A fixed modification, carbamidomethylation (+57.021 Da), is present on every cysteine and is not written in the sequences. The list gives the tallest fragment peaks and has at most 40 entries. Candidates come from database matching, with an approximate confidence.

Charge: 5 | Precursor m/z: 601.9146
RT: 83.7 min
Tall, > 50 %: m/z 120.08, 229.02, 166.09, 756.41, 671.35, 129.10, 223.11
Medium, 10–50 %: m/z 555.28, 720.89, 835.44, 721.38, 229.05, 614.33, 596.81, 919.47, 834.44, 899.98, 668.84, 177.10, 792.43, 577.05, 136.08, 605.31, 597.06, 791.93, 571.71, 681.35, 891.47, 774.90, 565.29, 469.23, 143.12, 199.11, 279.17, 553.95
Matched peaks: 614.33 is y10++; 671.35 is y11++ +N; 720.89 is y12++ +V; 756.41 is y13++ +A; 791.93 is y14++ +A; 835.44 is y15++ +S; 555.28 is b10++; 668.84 is b12++ +VQ; 469.23 is b8-H2O++; 792.43 is y14++ isotope
ID: KEKLEDPDPGVQSAAVNVICELARRNP (fairly confident)
Modifications: only the fixed ones
Monoisotopic mass: 3004.5400 Da
Precursor mass error: -1.1 ppm
Bonds covered: 7 of 26
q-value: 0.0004

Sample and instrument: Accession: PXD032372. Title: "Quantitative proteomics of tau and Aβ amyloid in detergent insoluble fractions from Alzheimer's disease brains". The biological source of the sample is Homo sapiens. Recorded for this sample: material: frontal cortex; clinical group: Alzheimer's disease. Protease used: Lys-N. Run on Orbitrap Eclipse, fragmented with HCD.